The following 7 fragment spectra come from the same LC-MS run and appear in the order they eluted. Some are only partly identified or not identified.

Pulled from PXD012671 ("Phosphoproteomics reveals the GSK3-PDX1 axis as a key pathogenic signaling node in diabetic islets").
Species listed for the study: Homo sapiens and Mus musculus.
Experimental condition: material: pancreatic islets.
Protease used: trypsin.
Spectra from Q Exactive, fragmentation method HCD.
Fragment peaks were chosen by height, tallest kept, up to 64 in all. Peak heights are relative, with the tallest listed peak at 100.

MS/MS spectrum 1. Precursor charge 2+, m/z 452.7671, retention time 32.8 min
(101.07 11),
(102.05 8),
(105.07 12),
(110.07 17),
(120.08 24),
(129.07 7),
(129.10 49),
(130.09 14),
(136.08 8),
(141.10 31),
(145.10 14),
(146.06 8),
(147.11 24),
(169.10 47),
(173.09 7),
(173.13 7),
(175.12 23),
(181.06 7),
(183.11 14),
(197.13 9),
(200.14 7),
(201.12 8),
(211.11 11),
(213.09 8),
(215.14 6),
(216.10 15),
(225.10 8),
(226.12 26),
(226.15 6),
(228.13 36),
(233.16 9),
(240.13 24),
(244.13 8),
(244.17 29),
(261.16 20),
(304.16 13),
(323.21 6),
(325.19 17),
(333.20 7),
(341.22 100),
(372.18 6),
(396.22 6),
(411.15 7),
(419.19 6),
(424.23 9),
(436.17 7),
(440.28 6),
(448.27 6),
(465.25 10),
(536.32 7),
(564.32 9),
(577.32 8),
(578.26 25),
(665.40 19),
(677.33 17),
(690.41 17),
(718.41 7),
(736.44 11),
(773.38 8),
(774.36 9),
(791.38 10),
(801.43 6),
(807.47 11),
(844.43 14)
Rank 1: PAAPQVPPK, 0.99
Modified residues: none
Molecular formula: C42H69N11O11
Matched intensity: 47%
Backbone bonds with an ion: 7 of 8
Ion assignments: 101.07 imm Q, 129.10 y(1)-H2O, 130.09 y(1)-NH3, 141.10 a(2), 147.11 y(1), 169.10 b(2), 226.15 y(2)-H2O, 240.13 b(3), 244.17 y(2), 323.21 y(3)-H2O, 325.19 int PQV, 333.20 y(6)++, 341.22 y(3), 396.22 int APQV, 440.28 y(4), 465.25 b(5), 536.32 a(6), 564.32 b(6), 665.40 y(6), 736.44 y(7), 807.47 y(8)

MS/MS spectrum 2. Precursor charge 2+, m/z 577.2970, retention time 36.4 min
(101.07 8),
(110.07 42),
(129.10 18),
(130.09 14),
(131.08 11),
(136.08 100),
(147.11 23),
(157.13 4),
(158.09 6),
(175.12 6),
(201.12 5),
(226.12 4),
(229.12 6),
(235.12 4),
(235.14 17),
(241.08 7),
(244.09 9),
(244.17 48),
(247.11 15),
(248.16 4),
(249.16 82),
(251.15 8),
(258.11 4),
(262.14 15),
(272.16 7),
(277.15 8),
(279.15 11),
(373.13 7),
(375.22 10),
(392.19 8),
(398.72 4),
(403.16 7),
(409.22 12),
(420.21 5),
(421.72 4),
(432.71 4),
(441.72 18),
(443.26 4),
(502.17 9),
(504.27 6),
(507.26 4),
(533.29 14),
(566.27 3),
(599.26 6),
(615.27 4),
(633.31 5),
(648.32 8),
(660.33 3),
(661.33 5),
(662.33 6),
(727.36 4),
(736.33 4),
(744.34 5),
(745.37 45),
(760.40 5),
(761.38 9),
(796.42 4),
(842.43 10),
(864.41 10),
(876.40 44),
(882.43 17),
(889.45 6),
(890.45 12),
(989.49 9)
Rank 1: (cam)-TLHPDLGTDK, 0.65 / another sequence or form, 0.35
Ion assignments: 110.07 imm H, 129.10 y(1)-H2O, 130.09 y(1)-NH3, 131.08 a(1), 147.11 y(1), 244.17 a(2), 262.14 y(2), 272.16 b(2), 409.22 b(3), 420.21 y(4), 432.71 y(8)-H2O++, 441.72 y(8)++, 533.29 y(5), 599.26 int PDLGTD, 648.32 y(6), 727.36 y(7)-H2O, 745.37 y(7), 864.41 y(8)-H2O, 882.43 y(8)

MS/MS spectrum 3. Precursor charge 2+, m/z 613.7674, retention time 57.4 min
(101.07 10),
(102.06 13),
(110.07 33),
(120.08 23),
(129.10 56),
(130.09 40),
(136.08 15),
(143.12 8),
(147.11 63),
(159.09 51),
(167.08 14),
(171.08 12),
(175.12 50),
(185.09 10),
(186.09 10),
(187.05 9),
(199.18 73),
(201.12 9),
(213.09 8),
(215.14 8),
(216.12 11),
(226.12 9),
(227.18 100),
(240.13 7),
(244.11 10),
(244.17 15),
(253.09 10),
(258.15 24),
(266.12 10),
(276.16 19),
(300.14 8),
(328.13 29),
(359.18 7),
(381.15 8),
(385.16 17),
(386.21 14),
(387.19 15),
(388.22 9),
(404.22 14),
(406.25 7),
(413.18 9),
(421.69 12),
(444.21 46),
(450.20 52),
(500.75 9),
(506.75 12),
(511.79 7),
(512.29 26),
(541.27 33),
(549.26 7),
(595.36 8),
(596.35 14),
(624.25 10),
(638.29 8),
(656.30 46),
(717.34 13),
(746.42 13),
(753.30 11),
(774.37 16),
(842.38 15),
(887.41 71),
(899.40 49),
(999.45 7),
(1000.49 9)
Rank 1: C(pyrocam)ALGWDHQEK, 0.75 / another sequence or form, 0.25
Ion assignments: 101.07 imm Q, 102.06 imm E, 110.07 imm H, 129.10 y(1)-H2O, 130.09 y(1)-NH3, 147.11 y(1), 159.09 imm W, 187.05 a(2), 216.12 int GW-CO, 244.11 int GW, 253.09 int DH, 258.15 y(2)-H2O, 266.12 int HQ, 276.16 y(2), 300.14 a(3), 328.13 b(3), 381.15 int DHQ, 385.16 b(4), 386.21 y(3)-H2O, 387.19 y(3)-NH3, 404.22 y(3), 413.18 y(6)-NH3++, 421.69 y(6)++, 450.20 y(7)++, 506.75 y(8)++, 541.27 y(4), 638.29 y(5)-H2O, 656.30 y(5), 842.38 y(6), 899.40 y(7)

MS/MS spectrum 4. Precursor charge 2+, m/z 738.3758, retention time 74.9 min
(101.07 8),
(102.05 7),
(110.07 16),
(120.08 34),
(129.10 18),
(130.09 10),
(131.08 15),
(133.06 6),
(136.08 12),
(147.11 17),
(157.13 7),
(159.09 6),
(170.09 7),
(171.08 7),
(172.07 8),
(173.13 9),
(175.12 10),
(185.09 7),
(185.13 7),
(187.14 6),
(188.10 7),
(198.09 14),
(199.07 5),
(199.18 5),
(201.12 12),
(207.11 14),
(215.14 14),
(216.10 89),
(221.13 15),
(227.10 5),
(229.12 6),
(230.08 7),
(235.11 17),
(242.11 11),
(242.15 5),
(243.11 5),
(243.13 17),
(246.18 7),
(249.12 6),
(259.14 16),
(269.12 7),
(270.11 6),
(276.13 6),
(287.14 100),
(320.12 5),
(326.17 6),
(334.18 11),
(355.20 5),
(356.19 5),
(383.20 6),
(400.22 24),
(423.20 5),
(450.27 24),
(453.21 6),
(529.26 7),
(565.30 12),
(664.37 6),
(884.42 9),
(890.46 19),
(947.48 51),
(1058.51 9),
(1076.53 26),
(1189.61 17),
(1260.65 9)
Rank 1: (cam)-TGALEGPEVDGFVK, 0.65 / another sequence or form, 0.35
Ion assignments: 102.05 imm E, 120.08 imm F, 129.10 y(1)-H2O, 130.09 y(1)-NH3, 131.08 a(1), 147.11 y(1), 157.13 int AL-CO, 185.13 int AL, 188.10 a(2), 198.09 b(2)-H2O, 201.12 int EV-CO, 215.14 int LE-CO, 216.10 b(2), 227.10 int PE, 229.12 int EV, 242.15 int GAL, 243.13 int LE, 246.18 y(2), 259.14 a(3), 269.12 b(3)-H2O, 287.14 b(3), 320.12 int DGF, 326.17 int PEV, 400.22 b(4), 450.27 y(4), 529.26 b(5), 565.30 y(5), 664.37 y(6), 890.46 y(8), 947.48 y(9), 1058.51 y(10)-H2O, 1076.53 y(10), 1189.61 y(11), 1260.65 y(12)

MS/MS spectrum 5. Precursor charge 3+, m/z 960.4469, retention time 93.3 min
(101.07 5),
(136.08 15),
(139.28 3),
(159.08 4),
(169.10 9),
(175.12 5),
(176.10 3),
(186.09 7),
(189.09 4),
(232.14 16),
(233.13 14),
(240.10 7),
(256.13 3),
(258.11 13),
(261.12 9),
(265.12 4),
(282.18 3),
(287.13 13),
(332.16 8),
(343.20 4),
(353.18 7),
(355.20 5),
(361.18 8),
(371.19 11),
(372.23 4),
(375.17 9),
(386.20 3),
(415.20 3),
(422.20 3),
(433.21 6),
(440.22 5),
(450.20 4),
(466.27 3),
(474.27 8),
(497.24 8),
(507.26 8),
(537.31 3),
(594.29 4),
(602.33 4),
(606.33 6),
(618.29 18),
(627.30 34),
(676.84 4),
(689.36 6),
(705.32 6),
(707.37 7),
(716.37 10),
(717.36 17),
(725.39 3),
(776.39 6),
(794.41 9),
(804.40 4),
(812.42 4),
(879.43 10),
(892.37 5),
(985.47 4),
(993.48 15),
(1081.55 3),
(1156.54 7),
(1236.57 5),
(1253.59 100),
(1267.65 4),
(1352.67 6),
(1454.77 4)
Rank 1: TSSISGPLS(ph)PAYTGQVPYNYNQLEGR, 0.40 / TSS(ph)ISGPLSPAYTGQVPYNYNQLEGR, 0.30 / TSSIS(ph)GPLSPAYTGQVPYNYNQLEGR, 0.20
Too few site-determining ions to place the modification firmly.
Ion assignments under the best match: 101.07 imm Q, 136.08 imm Y, 159.08 int TG, 169.10 int PA, 175.12 y(1), 186.09 int GQ, 189.09 b(2), 232.14 y(2), 233.13 int PY-CO, 258.11 b(3)-H2O, 261.12 int PY, 265.12 int YT, 287.13 int TGQ, 332.16 int PAY, 355.20 int ISGP, 361.18 y(3), 371.19 b(4)-H2O, 375.17 int PYN, 386.20 int TGQV, 433.21 int PAYT, 440.22 y(7)++, 450.20 int YTGQ, 474.27 y(4), 602.33 y(5), 618.29 y(10)-H2O++, 627.30 y(10)++, 676.84 y(11)++, 716.37 y(6), 725.39 b(8)-H2O, 812.42 b(9)-H3PO4, 879.43 y(7), 985.47 y(17)++, 993.48 y(8), 1156.54 y(9), 1236.57 y(10)-NH3, 1253.59 y(10), 1352.67 y(11)

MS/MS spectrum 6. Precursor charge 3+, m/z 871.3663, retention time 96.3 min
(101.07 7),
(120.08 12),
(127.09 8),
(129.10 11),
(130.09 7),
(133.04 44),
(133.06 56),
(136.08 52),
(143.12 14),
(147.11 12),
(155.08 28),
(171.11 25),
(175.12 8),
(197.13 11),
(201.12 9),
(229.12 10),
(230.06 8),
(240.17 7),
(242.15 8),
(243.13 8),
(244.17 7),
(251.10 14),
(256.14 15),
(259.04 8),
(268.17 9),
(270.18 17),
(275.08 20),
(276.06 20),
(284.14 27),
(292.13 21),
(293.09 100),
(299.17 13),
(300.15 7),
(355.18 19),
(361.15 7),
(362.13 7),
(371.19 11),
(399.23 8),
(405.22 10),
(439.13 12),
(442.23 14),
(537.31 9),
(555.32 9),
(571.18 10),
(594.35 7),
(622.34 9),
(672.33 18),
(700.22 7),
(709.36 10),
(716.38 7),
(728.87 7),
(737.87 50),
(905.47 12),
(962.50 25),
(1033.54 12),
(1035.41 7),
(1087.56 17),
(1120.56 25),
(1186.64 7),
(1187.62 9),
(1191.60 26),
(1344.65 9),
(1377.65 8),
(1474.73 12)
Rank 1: GIVEQC(cam)C(cam)TSIC(cam)SLYQLEN(deam)YC(cam)N, 0.90
Modified residues: carbamidomethylation on C6, carbamidomethylation on C7, carbamidomethylation on C11, deamidation on N18 and carbamidomethylation on C20
Molecular formula: C107H166N28O40S4
Matched intensity: 42%
Backbone bonds with an ion: 8 of 20
Ion assignments: 101.07 imm Q, 133.04 imm C(cam), 133.06 y(1), 136.08 imm Y, 143.12 a(2), 171.11 b(2), 270.18 b(3), 275.08 y(2)-H2O, 276.06 y(2)-NH3, 293.09 y(2), 361.15 int SIC(cam), 371.19 int QLE, 399.23 b(4), 405.22 int LYQ, 439.13 y(3)-NH3, 571.18 y(4), 700.22 y(5), 1035.41 b(9)

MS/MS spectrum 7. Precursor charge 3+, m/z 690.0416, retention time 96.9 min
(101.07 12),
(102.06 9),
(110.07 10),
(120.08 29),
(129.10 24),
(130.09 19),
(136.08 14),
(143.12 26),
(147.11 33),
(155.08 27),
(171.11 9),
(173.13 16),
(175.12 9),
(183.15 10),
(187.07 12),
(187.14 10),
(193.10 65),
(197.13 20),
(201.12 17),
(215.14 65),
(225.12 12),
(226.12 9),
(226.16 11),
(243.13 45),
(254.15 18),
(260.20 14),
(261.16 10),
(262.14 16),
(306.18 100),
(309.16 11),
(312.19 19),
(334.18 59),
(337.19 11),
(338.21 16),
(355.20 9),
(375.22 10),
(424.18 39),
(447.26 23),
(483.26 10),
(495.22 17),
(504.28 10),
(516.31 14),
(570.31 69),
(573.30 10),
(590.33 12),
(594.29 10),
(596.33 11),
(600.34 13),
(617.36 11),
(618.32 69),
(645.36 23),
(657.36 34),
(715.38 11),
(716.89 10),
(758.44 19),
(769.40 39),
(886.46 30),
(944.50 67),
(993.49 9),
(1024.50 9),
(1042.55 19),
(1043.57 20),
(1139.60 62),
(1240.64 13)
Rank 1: (cam)-YILGNPLTPGVTQGPQIDK, 0.75 / another sequence or form, 0.25
Ion assignments: 101.07 imm Q, 129.10 y(1)-H2O, 130.09 y(1)-NH3, 136.08 imm Y, 143.12 int LG-CO, 147.11 y(1), 155.08 int PG, 171.11 int LG, 173.13 int VT-CO, 187.14 int LT-CO, 193.10 a(1), 197.13 int LT-H2O, 201.12 int VT, 215.14 int LT, 226.12 int PQ, 254.15 int PGV, 262.14 y(2), 306.18 a(2), 312.19 int PLT, 334.18 b(2), 355.20 int TPGV, 375.22 y(3), 447.26 b(3), 483.26 int PGVTQ, 504.28 b(4), 570.31 y(11)++, 590.33 a(5), 600.34 y(5), 618.32 b(5), 657.36 y(6), 715.38 b(6), 716.89 y(14)-H2O++, 886.46 y(8), 1042.55 y(10), 1139.60 y(11), 1240.64 y(12)